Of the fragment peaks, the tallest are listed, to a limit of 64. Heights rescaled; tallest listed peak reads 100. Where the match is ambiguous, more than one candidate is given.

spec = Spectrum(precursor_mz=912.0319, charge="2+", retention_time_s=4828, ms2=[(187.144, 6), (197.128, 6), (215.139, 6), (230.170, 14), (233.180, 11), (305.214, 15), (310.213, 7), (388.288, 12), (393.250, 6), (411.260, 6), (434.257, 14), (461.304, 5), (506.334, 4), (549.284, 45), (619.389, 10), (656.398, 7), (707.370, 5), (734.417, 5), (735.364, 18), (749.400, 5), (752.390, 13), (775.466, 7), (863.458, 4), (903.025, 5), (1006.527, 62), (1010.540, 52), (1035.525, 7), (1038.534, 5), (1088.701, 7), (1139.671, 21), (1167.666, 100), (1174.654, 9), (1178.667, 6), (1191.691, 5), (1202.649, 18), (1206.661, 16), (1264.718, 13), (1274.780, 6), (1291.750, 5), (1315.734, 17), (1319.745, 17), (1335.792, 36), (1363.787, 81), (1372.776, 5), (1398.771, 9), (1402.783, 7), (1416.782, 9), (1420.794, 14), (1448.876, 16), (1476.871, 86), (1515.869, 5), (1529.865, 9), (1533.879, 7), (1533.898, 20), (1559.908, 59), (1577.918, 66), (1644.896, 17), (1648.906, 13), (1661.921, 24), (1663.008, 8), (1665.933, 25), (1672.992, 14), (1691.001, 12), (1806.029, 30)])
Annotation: 1167.67 b4, 1476.87 b7, 1363.79 b6, 1577.92 b8, 1559.91 b8-H2O, 549.28 b2, 1335.79 a6, 1139.67 a4, 735.36 b3, 1448.88 a7, 305.21 intact tag, 434.26 b1, 1672.99 b9-H2O, 1264.72 b5, 1691.00 b9, 619.39 int(WK(tmtpro)), 1663.01 a9, 656.40 y6, 310.21 int(PVL), 1088.70 y7, 197.13 int(PV), 187.14 int(LT-CO), 215.14 int(LT), 1274.78 y8, 411.26 int(PVLT), 903.03 precursor-H2O++, 734.42 int(DWK(tmtpro)), 707.37 a3, 1372.78 y9-NH3
Best match: (tmtpro)-EDWK(tmtpro)PVLTIN
Posterior probability: 0.99
Mods: a TMTpro tag on the N-terminus and a TMTpro tag on K4
Theoretical neutral mass: 1822.0486 Da
Precursor error: +0.4 ppm
Share of listed intensity explained: 58%
Backbone bonds with an ion: 9 of 9
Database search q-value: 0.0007
Peptide ends: one end was not made by the enzyme
Order not fixed by the main ion series: none

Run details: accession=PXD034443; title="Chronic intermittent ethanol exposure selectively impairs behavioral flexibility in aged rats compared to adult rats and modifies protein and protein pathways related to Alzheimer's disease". The specimen is from Rattus norvegicus. Conditions of this sample: material: hippocampus; time: aged (70 weeks old at start); tmt mix: ethanol gavage and water gavage rats; fraction: 7. Digestion: trypsin. Analysis was carried out on Q Exactive HF.